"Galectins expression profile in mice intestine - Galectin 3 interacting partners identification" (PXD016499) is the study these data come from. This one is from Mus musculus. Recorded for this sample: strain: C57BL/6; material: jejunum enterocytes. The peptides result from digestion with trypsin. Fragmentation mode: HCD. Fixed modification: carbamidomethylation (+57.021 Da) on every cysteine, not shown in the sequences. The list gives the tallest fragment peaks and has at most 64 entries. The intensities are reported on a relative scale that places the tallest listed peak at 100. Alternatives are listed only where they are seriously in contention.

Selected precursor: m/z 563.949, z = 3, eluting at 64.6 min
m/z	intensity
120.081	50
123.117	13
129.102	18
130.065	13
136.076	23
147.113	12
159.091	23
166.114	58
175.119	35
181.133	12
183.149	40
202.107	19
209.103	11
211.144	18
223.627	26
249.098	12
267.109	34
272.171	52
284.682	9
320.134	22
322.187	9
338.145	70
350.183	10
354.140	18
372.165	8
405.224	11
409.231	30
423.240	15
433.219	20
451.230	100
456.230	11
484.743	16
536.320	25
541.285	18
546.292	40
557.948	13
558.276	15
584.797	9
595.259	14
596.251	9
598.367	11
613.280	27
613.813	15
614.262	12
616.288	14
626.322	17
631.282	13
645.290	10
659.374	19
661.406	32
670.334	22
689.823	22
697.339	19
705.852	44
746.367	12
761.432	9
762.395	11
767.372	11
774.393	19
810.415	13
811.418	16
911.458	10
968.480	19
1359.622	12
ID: [Acetyl]-RLFYSTFATDDRR
Confidence: 0.80
Not ruled out: nothing close
Peaks accounted for: 120.081 -> immonium F, 136.076 -> immonium Y, 166.114 -> y2^2+, 175.119 -> y1, 223.627 -> y3^2+, 557.948 -> prec-H2O^3+, 558.276 -> prec-NH3^3+, 616.288 -> y10^2+, 645.290 -> y5-NH3, 689.823 -> y11^2+, 746.367 -> y12^2+, 810.415 -> b6, 1359.622 -> b11